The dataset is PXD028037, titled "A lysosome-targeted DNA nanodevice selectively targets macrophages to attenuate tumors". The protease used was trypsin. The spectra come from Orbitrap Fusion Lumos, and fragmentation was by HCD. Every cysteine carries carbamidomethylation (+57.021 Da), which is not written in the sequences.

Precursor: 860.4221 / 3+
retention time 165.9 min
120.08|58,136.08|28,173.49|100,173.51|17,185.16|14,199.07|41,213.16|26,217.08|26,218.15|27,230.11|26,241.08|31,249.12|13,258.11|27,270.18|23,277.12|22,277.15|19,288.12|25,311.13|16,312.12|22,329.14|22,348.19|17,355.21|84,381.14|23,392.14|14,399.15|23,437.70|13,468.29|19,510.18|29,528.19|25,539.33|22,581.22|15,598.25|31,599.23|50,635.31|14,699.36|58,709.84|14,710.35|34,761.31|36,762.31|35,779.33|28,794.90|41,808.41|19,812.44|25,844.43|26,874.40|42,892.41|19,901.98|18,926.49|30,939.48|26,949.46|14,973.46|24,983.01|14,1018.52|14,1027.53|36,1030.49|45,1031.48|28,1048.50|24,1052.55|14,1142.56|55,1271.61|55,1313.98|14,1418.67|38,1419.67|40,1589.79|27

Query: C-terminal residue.
K = lysine.

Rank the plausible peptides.
1) QEASEAYLVGLFEDTNLCAIHAK	99%

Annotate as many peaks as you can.
355.21 y3, 120.08 immonium F, 699.36 y6, 1271.61 y11, 1142.56 y10, 599.23 b6-NH3, 1030.49 b10-H2O, 874.40 b8-H2O, 794.90 y14^2, 199.07 SE-H2O internal, 1419.67 b13-H2O, 1418.67 y12, 1027.53 y9, 761.31 b7-H2O, 762.31 b7-NH3, 598.25 b6-H2O, 241.08 b2-NH3, 926.49 y8, 779.33 b7, 136.08 immonium Y, 1031.48 b10-NH3, 218.15 y2, 258.11 b2, 217.08 SE internal, 844.43 y15^2, 213.16 LV internal, 230.11 a2, 812.44 y7, 288.12 EAS internal, 528.19 b5-NH3, 1048.50 b10, 973.46 b9-H2O, 270.18 LVG internal, 399.15 b4-NH3, 329.14 b3, 312.12 b3-NH3, 539.33 y5, 277.12 FE internal, 468.29 y4, 277.15 YL internal, 892.41 b8, 348.19 AYL internal, 311.13 b3-H2O, 392.14 FED internal, 709.84 y12^2, 185.16 LV-CO internal, 249.12 FE-CO internal

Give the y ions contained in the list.
y2, y3, y4, y5, y6, y7, y8, y9, y10, y11, y12, y14 and y15.

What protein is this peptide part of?
Histone H3.3 (H3-3a, P84244), residues 94 to 116; number of other genes with the same peptide: 5.